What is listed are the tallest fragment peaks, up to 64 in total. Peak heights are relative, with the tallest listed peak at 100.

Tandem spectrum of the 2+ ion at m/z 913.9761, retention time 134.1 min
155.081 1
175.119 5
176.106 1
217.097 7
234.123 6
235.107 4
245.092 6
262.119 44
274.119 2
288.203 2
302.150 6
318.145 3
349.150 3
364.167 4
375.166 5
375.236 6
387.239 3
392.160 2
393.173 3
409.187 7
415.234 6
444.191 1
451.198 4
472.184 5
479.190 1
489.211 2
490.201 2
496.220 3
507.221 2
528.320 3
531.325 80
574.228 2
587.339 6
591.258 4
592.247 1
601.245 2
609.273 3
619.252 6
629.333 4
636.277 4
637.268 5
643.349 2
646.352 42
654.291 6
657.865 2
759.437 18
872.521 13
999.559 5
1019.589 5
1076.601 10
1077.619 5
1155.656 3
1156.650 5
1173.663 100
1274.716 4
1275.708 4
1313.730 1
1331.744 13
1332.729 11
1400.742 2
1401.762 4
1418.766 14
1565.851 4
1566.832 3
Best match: FNFSGTPGFLIN[+0.9840]GVSLR, 99%
Mods: deamidation on N12 | Error: +0.7 ppm | Intensity explained: 82% | Backbone bonds with an ion: 14 of 16 | Measured neutral mass: 1825.938 Da | Order not shown by the fragments: F1-N2, G13-V14
Ions assigned: 155.081 -> internal PG | 175.119 -> y1 | 217.097 -> internal FS-H2O | 234.123 -> a2 | 235.107 -> internal FS | 245.092 -> b2-NH3 | 262.119 -> b2 | 288.203 -> y2 | 302.150 -> internal PGF | 349.150 -> internal NFS | 375.236 -> y3 | 392.160 -> b3-NH3 | 409.187 -> b3 | 415.234 -> internal PGFL | 479.190 -> b4-NH3 | 496.220 -> b4 | 528.320 -> internal PGFLI | 531.325 -> y5 | 587.339 -> y11(2+) | 636.277 -> b6-H2O | 637.268 -> b6-NH3 | 643.349 -> internal PGFLIN[+0.9840] | 646.352 -> y6 | 654.291 -> b6 | 759.437 -> y7 | 872.521 -> y8 | 1019.589 -> y9 | 1076.601 -> y10 | 1155.656 -> y11-H2O | 1156.650 -> y11-H2O+i | 1173.663 -> y11 | 1274.716 -> y12 | 1313.730 -> y13-H2O | 1331.744 -> y13 | 1400.742 -> y14-H2O | 1418.766 -> y14

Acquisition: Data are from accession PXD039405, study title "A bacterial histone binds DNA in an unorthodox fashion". Conditions of this sample: organism: Bdellovibrio bacteriovorus; material: cells; extract: whole cell extract; method: Q Exactive, HCD, 120 min gradient. enzyme=trypsin. Fragmentation by HCD.